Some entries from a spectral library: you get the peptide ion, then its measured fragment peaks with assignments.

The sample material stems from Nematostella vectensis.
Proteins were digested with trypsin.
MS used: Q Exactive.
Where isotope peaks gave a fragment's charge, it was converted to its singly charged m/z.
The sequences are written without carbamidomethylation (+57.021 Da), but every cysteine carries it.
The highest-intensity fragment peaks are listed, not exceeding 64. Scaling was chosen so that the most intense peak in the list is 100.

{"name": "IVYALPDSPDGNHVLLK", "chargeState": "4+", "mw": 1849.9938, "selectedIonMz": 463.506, "MZ": [129.102,130.086,136.076,143.118,147.113,167.082,175.119,185.092,185.165,186.124,187.108,204.134,207.112,213.087,213.160,217.081,217.133,235.108,235.143,260.197,263.139,300.119,331.202,334.177,348.192,351.203,360.153,373.281,376.223,390.739,419.264,431.230,431.558,447.262,448.214,465.244,472.350,501.314,531.277,555.301,611.283,620.278,628.303,668.303,685.330,702.371,739.386,759.391,767.379,780.469,886.453,895.495,906.466,914.451,946.583,992.551,1003.513,1079.590,1118.540,1183.561,1224.687,1273.648,1291.665,1386.695], "intensity": [40,24,100,7,37,4,6,29,30,4,3,28,13,35,25,4,10,22,4,11,10,18,6,13,16,26,4,7,25,4,7,7,3,23,29,16,4,7,9,7,10,6,4,9,12,6,13,11,17,6,20,8,9,30,11,59,6,16,38,4,6,6,16,14], "ann": ["y1-H2O","y1-NH3","immonium Y","","y1","internal-SP-H2O","","internal-SP","a2","","","","internal-YA-CO","internal-PD","b2","","","internal-YA","internal-VY-CO","y2","internal-VY","internal-PDS","","internal-VYA","internal-YAL","","","y3","b3","y7^2+","a4","y12^3+","","b4","","","y4","","","","","internal-PDGNHV","","","","","","","","y7","","y8","","","","y9","","y10","","","","y12-H2O","y12",""]}
Estimated probability: 99%

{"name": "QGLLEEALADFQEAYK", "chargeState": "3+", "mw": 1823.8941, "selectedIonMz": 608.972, "MZ": [129.102,130.086,136.076,147.113,157.097,157.134,159.091,185.128,185.165,195.277,213.160,226.118,235.109,241.081,243.134,244.130,252.828,252.851,259.091,284.198,295.110,299.171,310.178,312.120,330.128,361.186,372.177,379.198,381.215,382.145,389.181,395.232,407.193,510.254,517.199,524.273,538.232,552.335,591.245,604.166,621.293,638.312,652.326,662.272,670.339,723.372,724.360,732.387,741.374,785.381,900.408,971.443], "intensity": [28,5,78,8,8,5,4,9,8,3,15,19,8,4,8,32,6,4,9,4,7,16,6,4,4,8,7,16,8,4,100,6,81,12,4,6,10,5,7,4,5,9,8,4,8,16,7,6,33,35,59,40], "ann": ["y1-H2O","y1-NH3","immonium Y","y1","","internal-AL-CO","","internal-AL","","","","","internal-AY","internal-EE-H2O","internal-LE","","","","internal-EE","internal-GLL","","b3","y2","internal-EEA-H2O","internal-EEA","","internal-LEE","","y3","","","b4-NH3","","y4","","b5-NH3","","","","","y5-NH3","y5","b6-H2O","","b6","b7-H2O","","","b7","y6","y7","y8"]}
Estimated probability: 99%